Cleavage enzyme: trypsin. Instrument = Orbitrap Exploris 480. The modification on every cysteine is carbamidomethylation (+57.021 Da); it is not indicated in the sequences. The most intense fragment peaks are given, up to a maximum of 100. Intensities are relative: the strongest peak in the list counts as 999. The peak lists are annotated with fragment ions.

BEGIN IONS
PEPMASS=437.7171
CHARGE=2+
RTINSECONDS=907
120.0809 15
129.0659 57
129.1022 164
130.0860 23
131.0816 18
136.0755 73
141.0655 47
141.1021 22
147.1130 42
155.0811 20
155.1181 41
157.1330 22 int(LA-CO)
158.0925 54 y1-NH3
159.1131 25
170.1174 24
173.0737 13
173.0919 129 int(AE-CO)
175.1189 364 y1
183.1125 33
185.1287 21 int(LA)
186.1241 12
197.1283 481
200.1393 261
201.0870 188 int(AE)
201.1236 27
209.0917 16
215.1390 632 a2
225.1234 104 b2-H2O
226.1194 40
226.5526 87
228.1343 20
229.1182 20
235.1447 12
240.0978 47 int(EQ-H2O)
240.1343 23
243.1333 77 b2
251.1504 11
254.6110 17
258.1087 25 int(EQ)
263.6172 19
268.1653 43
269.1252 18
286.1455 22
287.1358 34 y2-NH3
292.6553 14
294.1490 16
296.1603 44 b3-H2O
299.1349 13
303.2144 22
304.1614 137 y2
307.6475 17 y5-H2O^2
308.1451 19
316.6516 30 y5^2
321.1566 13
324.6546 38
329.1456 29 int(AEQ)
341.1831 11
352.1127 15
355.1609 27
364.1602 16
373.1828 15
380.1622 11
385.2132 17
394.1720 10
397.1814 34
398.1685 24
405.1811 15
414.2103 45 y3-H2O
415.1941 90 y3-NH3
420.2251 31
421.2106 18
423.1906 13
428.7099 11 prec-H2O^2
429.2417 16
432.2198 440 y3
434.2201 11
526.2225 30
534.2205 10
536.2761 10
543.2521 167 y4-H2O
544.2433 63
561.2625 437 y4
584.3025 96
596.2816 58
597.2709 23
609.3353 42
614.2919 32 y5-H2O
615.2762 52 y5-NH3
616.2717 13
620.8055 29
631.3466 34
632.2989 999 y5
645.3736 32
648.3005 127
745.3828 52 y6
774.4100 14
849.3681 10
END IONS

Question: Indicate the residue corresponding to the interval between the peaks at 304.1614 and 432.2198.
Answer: The gap equals 128.0584 and corresponds to glutamine (Q), which has a residue mass of 128.0586.

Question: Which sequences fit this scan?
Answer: ELAEQER
Confidence in the match: firm
Could also be: none in contention

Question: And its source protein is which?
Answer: Rubrerythrin diiron-binding domain-containing protein (Ferpe_1144, H9UCK2), residues 38 to 44.

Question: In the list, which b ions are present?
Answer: b2.

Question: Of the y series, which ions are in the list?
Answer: y1, y2, y3, y4, y5 and y6.

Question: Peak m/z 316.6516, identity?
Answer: It is y5^2 at m/z 316.6516: the last 5 residues (AEQER), charge 2+.